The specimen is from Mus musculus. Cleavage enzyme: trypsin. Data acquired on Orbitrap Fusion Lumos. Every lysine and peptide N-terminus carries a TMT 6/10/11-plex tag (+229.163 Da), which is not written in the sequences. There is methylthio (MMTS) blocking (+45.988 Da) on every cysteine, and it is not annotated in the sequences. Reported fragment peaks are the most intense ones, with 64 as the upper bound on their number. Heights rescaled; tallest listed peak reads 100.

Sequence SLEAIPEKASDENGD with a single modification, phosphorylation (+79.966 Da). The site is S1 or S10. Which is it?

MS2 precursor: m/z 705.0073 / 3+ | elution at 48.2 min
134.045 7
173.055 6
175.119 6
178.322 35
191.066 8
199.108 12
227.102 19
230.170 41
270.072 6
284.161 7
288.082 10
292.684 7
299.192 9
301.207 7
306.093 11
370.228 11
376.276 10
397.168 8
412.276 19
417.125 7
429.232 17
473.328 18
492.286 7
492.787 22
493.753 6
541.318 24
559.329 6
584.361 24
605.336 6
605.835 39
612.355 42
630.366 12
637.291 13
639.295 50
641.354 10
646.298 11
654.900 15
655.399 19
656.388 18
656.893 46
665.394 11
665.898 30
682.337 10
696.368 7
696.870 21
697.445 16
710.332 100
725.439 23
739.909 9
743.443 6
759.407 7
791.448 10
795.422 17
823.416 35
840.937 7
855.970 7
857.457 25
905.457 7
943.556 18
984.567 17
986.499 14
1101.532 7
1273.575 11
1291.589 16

Evidence: b3 at 639.295, b4 at 710.332 and b5 at 823.416. Fits S1. Does not fit S10. Assigned site S1: S[Phospho]LEAIPEKASDENGD.

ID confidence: 0.99
Fragment matches: 134.045 is y1 | 173.055 is y2-H2O | 191.066 is y2 | 230.170 is whole tag | 288.082 is y3-NH3 | 397.168 is b1 | 412.276 is b2-H3PO4 | 417.125 is y4-NH3 | 541.318 is b3-H3PO4 | 584.361 is internal-PEK | 612.355 is b4-H3PO4 | 637.291 is y10-NH3²⁺ | 639.295 is b3 | 654.900 is b8-H3PO4²⁺ | 655.399 is internal-PEKA | 682.337 is a4 | 697.445 is internal-IPEK | 710.332 is b4 | 725.439 is b5-H3PO4 | 791.448 is b11-H3PO4²⁺ | 795.422 is a5 | 823.416 is b5 | 855.970 is b12-H3PO4²⁺ | 857.457 is internal-PEKASD | 1273.575 is y10-NH3